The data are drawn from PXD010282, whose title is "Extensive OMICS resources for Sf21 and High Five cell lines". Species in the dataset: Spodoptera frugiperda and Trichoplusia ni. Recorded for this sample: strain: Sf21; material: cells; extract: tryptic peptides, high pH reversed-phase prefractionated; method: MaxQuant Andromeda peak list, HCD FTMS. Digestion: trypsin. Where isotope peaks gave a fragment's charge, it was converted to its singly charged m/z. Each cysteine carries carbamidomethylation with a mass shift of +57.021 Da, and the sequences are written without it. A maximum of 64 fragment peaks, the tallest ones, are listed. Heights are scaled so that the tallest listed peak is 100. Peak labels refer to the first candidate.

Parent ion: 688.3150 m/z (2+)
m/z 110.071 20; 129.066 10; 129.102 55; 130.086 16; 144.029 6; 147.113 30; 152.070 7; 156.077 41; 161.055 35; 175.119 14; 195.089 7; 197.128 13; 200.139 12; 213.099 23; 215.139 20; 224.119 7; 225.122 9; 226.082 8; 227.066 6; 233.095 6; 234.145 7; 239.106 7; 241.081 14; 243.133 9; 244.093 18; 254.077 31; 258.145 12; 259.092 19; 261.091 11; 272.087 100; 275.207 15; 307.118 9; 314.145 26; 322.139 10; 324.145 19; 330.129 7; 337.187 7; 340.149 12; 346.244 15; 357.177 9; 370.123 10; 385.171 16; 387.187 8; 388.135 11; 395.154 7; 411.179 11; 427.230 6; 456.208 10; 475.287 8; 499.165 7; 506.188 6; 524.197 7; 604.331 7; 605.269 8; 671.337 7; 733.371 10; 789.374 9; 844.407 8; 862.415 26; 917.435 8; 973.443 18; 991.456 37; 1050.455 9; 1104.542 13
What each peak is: 147.113 -> y1 +K | 275.207 -> y2 +K | 346.244 -> y3 +A | 475.287 -> y4 +E | 604.331 -> y5 +E | 733.371 -> y6 +E | 862.415 -> y7 +E | 991.456 -> y8 +E | 1104.542 -> y9 +L | 144.029 -> b1 +[Formyl]-D | 272.087 -> b2 +Q | 385.171 -> b3 +L | 129.102 -> y1-H2O | 130.086 -> y1-NH3 | 844.407 -> y7-H2O | 973.443 -> y8-H2O | 254.077 -> b2-H2O | 244.093 -> a2 | 357.177 -> a3 | 330.129 -> int EEA | 370.123 -> int EEE-H2O | 388.135 -> int EEE
Likeliest peptide: [Formyl]-DQLEEEEEAKK (85%)
Monoisotopic mass: 1374.6151 Da | Error: +0.3 ppm | Intensity explained: 48% | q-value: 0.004 | Order not shown by the fragments: none